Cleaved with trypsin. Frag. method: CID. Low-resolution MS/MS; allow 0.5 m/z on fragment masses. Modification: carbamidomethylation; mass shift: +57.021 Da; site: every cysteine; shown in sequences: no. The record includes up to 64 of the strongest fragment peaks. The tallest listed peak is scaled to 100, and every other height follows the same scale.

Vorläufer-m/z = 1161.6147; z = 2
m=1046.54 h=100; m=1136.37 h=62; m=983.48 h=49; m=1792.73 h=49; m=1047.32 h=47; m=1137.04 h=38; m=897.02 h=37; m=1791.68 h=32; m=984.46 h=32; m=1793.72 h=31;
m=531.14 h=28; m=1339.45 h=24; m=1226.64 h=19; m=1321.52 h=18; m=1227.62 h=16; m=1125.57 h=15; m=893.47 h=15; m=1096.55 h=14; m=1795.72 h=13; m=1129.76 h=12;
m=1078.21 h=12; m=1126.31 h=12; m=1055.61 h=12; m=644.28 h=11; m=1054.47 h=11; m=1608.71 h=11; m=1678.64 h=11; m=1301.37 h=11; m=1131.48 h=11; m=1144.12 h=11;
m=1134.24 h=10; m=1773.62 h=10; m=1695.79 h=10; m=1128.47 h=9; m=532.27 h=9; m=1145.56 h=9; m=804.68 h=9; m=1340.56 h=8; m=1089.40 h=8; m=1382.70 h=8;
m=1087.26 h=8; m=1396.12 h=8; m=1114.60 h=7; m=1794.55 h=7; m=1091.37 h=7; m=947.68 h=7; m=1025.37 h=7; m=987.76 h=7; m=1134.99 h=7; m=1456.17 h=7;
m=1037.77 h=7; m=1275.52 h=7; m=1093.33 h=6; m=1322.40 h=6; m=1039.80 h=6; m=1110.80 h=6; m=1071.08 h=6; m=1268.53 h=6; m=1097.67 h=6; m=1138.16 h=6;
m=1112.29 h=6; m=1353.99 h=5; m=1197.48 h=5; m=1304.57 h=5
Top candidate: ETPTTPSPEGVTAAPLEIPISSK
Conf.: probable, 90%
Other contenders: -
Chemical formula: C102H168N24O37
Precursor error: +6.3 ppm
Backbone bonds with an ion: 12 of 22
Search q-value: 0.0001
Identified fragments:
m=1046.54 h=100 [y21++]; m=1136.37 h=62 [unknown]; m=983.48 h=49 [y9]; m=1792.73 h=49 [y18]; m=1047.32 h=47 [unknown]; m=1137.04 h=38 [unknown]; m=897.02 h=37 [y18++]; m=1791.68 h=32 [b18]; m=984.46 h=32 [y9 13C]; m=1793.72 h=31 [y18 13C];
m=531.14 h=28 [y5]; m=1339.45 h=24 [b14]; m=1226.64 h=19 [y12]; m=1321.52 h=18 [b14-H2O]; m=1227.62 h=16 [y12 13C]; m=1125.57 h=15 [y11]; m=893.47 h=15 [unknown]; m=1096.55 h=14 [b11]; m=1795.72 h=13 [unknown]; m=1129.76 h=12 [unknown];
m=1078.21 h=12 [b11-H2O]; m=1126.31 h=12 [unknown]; m=1055.61 h=12 [unknown]; m=644.28 h=11 [y6]; m=1054.47 h=11 [y10]; m=1608.71 h=11 [y16]; m=1678.64 h=11 [b17]; m=1301.37 h=11 [unknown]; m=1131.48 h=11 [unknown]; m=1144.12 h=11 [unknown];
m=1134.24 h=10 [unknown]; m=1773.62 h=10 [b18-H2O]; m=1695.79 h=10 [y17]; m=1128.47 h=9 [unknown]; m=532.27 h=9 [y5 13C]; m=1145.56 h=9 [unknown]; m=804.68 h=9 [y16++]; m=1340.56 h=8 [b14 13C]; m=1089.40 h=8 [unknown]; m=1382.70 h=8 [y14];
m=1087.26 h=8 [unknown]; m=1396.12 h=8 [unknown]; m=1114.60 h=7 [unknown]; m=1794.55 h=7 [unknown]; m=1091.37 h=7 [unknown]; m=947.68 h=7 [y19++]; m=1025.37 h=7 [unknown]; m=987.76 h=7 [unknown]; m=1134.99 h=7 [unknown]; m=1456.17 h=7 [unknown];
m=1037.77 h=7 [unknown]; m=1275.52 h=7 [unknown]; m=1093.33 h=6 [unknown]; m=1322.40 h=6 [b14-H2O 13C]; m=1039.80 h=6 [unknown]; m=1110.80 h=6 [unknown]; m=1071.08 h=6 [unknown]; m=1268.53 h=6 [b13]; m=1097.67 h=6 [b11 13C]; m=1138.16 h=6 [unknown];
m=1112.29 h=6 [unknown]; m=1353.99 h=5 [unknown]; m=1197.48 h=5 [b12]; m=1304.57 h=5 [unknown]